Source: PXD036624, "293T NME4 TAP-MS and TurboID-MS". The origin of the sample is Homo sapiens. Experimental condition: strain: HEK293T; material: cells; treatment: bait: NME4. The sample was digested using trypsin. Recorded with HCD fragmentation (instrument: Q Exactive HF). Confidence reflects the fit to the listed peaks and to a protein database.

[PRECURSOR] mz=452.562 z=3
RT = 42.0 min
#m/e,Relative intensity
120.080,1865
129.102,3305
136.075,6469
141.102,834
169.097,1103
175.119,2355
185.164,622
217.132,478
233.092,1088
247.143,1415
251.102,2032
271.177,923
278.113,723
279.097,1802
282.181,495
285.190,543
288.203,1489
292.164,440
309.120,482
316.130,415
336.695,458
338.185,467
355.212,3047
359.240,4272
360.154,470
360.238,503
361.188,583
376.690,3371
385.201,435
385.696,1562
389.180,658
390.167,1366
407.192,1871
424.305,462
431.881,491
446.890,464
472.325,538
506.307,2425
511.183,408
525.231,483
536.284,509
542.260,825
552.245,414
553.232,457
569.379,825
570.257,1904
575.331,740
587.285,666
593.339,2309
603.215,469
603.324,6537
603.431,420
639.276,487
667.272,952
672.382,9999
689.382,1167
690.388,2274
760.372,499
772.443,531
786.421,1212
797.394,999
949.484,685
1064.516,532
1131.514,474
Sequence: none found